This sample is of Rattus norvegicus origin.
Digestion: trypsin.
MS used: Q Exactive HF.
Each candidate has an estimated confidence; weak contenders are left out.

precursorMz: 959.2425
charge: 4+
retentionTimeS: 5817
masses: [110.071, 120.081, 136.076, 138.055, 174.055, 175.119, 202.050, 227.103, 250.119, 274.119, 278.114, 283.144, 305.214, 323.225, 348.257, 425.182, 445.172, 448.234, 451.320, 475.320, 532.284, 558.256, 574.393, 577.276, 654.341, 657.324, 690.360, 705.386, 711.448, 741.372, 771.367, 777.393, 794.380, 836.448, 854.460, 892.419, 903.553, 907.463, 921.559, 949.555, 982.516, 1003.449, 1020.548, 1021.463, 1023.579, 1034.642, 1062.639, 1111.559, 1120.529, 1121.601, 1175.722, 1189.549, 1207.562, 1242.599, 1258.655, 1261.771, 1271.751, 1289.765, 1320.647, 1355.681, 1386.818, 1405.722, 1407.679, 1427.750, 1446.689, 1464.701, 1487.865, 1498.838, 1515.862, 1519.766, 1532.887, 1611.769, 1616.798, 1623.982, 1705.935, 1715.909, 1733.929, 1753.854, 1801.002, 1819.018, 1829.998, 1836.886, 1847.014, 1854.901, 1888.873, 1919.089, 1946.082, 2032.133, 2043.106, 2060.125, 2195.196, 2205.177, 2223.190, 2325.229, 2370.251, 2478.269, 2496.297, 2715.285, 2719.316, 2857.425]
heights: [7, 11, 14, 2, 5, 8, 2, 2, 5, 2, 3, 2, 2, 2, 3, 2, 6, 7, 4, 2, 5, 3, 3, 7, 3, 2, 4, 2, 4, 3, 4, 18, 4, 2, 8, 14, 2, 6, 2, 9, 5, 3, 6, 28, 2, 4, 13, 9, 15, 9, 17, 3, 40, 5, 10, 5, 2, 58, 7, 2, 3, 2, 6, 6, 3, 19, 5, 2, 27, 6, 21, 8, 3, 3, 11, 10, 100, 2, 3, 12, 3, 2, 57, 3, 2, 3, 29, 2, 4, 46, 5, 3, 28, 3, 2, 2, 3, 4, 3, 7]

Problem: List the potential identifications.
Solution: [+304.2071]-AVVHTHLLNPEW[+31.9898]LVNYFGSLSVEDSLEC[+57.0215]LR (90%)

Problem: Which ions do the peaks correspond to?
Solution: {"110.071": "H immonium", "120.081": "F immonium", "136.076": "Y immonium", "175.119": "y1", "227.103": "int(PE)", "250.119": "int(NY-CO)", "278.114": "int(NY)", "305.214": "cleaved tag", "348.257": "a1", "425.182": "int(NYF)", "445.172": "int(PEW[+31.9898])", "448.234": "y3", "475.320": "b2", "558.256": "int(PEW[+31.9898]L)", "574.393": "b3", "577.276": "y4", "657.324": "int(PEW[+31.9898]LV)", "690.360": "y5", "711.448": "b4", "771.367": "int(PEW[+31.9898]LVN)", "777.393": "y6", "892.419": "y7", "921.559": "a6", "949.555": "b6", "1003.449": "y8-H2O", "1021.463": "y8", "1034.642": "a7", "1062.639": "b7", "1120.529": "y9", "1175.722": "b8", "1189.549": "y10-H2O", "1207.562": "y10", "1261.771": "a9", "1271.751": "b9-H2O", "1289.765": "b9", "1320.647": "y11", "1386.818": "b10", "1407.679": "y12", "1446.689": "y13-H2O", "1464.701": "y13", "1487.865": "a11", "1498.838": "b11-NH3", "1515.862": "b11", "1611.769": "y14", "1705.935": "a12", "1715.909": "b12-H2O", "1733.929": "b12", "1819.018": "a13", "1829.998": "b13-NH3", "1847.014": "b13", "1888.873": "y16", "1946.082": "b14", "2032.133": "a15", "2043.106": "b15-NH3", "2060.125": "b15", "2195.196": "a16", "2205.177": "b16-H2O", "2223.190": "b16", "2370.251": "b17", "2496.297": "b19-H2O"}

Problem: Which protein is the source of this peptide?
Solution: Clathrin heavy chain 1 (Cltc, P11442), residues 639 to 668.

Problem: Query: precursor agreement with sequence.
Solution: Referenced to the computed m/z of 959.2428, the error is -0.3 ppm.

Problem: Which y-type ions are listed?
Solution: y1, y3, y4, y5, y6, y7, y8, y9, y10, y11, y12, y13, y14 and y16.

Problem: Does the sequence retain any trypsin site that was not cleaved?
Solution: None present.